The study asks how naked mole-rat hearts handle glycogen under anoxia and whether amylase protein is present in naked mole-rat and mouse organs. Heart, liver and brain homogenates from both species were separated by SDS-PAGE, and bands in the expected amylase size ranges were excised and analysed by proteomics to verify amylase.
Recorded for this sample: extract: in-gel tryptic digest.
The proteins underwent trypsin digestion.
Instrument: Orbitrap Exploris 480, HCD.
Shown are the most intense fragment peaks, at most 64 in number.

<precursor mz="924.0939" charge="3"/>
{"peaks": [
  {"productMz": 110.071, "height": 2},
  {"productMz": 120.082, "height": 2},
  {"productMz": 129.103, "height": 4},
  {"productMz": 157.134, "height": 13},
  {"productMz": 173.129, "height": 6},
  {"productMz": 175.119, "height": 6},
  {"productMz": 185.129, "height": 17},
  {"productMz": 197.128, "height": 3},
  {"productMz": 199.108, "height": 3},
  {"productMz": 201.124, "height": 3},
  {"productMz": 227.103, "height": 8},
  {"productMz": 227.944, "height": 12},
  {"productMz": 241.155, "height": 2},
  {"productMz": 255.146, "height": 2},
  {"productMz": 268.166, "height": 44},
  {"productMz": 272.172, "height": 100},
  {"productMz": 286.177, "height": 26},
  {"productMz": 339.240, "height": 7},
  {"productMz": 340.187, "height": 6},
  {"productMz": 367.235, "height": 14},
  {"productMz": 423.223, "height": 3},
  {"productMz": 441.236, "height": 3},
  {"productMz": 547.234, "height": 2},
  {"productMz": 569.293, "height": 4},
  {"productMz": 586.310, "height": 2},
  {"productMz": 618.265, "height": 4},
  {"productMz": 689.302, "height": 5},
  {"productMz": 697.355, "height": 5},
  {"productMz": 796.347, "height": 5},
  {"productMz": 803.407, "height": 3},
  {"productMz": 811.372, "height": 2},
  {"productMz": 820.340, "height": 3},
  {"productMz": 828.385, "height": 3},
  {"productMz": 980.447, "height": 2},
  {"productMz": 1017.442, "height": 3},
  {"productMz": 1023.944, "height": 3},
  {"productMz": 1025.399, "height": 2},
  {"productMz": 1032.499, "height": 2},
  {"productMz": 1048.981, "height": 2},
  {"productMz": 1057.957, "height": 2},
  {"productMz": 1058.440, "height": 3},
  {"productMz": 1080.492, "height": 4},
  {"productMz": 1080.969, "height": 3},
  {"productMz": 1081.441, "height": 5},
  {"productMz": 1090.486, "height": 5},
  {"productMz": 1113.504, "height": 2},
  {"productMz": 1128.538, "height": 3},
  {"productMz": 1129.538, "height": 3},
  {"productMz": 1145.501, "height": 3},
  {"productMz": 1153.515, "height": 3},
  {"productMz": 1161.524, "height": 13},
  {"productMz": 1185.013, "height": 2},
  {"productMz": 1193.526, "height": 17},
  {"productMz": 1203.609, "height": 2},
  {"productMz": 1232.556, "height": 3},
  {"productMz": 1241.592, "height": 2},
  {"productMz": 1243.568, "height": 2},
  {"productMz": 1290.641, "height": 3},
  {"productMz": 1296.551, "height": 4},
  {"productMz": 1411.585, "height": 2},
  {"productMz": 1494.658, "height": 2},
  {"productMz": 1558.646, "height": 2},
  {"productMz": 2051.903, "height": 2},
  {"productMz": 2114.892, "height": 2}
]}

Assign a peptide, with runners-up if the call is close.
ALTVPELTQQMFDSKNM[Oxidation]MAAC[Carbamidomethyl]DPR (confidence 90%) or ALTVPELTQQMFDSKNMM[Oxidation]AAC[Carbamidomethyl]DPR (confidence 5%)
The doubt is over which residue is modified.

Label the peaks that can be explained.
mz,ion
175.119,y1
272.172,y2
547.234,y4
618.265,y5
689.302,y6
820.340,y7
1081.441,y9
1296.551,y11
1411.585,y12
1558.646,y13
1023.944,y17++
1080.492,y18++
1193.526,y20++
185.129,b2
286.177,b3
255.146,y2-NH3
1232.556,y11-CH4SO
1494.658,y13-CH4SO
1161.524,y20-CH4SO++
1185.013,y20-NH3++
268.166,b3-H2O
367.235,b4-H2O
1032.499,b18-H2O++
157.134,a2
173.129,int TV-CO
197.128,int VP
199.108,int PE-CO
201.124,int TV
227.103,int PE
340.187,int PEL
441.236,int PELT
569.293,int PELTQ
697.355,int PELTQQ
120.082,F immonium

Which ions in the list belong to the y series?
y1, y2, y4, y5, y6, y7, y9, y11, y12, y13, y17, y18 and y20.

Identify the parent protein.
Tubulin beta-2A chain (Tubb2a, Q7TMM9, Mus musculus), residues 283 to 306; it is shared, with other genes numbering 4.

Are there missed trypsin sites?
No cut occurred after K15, so the count is 1.

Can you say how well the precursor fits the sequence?
+0.2 ppm, based on a calculated m/z of 924.0938.